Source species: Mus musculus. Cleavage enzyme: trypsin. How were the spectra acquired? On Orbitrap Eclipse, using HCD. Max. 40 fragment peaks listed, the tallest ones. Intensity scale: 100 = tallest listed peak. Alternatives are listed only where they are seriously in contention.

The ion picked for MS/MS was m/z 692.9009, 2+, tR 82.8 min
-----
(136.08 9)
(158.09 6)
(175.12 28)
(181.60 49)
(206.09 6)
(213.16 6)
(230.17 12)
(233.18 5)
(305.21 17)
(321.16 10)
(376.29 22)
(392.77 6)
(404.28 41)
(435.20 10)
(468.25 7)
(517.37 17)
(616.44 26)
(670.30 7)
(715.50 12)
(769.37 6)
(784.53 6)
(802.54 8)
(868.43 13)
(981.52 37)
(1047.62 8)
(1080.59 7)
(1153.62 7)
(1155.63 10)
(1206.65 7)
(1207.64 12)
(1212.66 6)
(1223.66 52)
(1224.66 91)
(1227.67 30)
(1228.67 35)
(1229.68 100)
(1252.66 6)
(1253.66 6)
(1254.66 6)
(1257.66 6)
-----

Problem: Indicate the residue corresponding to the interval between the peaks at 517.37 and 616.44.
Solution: Difference 99.07, in line with valine (V) (residue mass 99.07).

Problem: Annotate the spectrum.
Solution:
m/z 175.12: y1
m/z 670.30: y5
m/z 769.37: y6
m/z 868.43: y7
m/z 981.52: y8
m/z 404.28: b1
m/z 517.37: b2
m/z 616.44: b3
m/z 715.50: b4
m/z 802.54: b5
m/z 1047.62: b7
m/z 158.09: y1-NH3
m/z 321.16: y2-NH3
m/z 435.20: y3-NH3
m/z 784.53: b5-H2O
m/z 376.29: a1
m/z 136.08: imm Y
m/z 305.21: tag ion

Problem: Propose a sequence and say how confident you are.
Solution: (+304.21)-VIVVSMNYR, probability 99%

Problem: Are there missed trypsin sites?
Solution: No site was missed.

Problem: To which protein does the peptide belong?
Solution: Cholinesterase (Bche, Q03311), residues 168 to 176.

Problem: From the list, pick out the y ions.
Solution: y1, y5, y6, y7 and y8.